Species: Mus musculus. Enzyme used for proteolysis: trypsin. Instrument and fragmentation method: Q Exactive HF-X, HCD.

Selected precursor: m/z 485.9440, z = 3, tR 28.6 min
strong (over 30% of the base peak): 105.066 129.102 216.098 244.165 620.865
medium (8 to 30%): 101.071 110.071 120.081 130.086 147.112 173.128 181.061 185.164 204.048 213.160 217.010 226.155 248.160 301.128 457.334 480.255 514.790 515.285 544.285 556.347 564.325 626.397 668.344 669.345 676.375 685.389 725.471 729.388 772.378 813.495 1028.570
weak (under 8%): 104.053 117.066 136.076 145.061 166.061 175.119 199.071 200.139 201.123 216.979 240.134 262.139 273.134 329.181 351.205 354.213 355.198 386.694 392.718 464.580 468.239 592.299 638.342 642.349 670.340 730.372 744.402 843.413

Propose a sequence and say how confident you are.
SQLVSQKEAIQPK, probability 99%

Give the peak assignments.
101.071 [imm. Q]; 129.102 [y1-H2O]; 130.086 [y1-NH3]; 147.112 [y1]; 199.071 [b2-NH3]; 216.098 [b2]; 226.155 [y2-H2O]; 244.165 [y2]; 329.181 [b3]; 354.213 [y3-H2O]; 355.198 [y3-NH3]; 514.790 [y9(2+)]; 515.285 [b5]; 556.347 [y5]; 564.325 [y10(2+)]; 620.865 [y11(2+)]; 676.375 [y12-NH3(2+)]; 685.389 [y6]; 813.495 [y7]; 1028.570 [y9]

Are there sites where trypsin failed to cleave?
Missed after K7; count 1.

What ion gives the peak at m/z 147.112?
m/z 147.112 corresponds to y1, i.e. the last residue (K), charge 1+.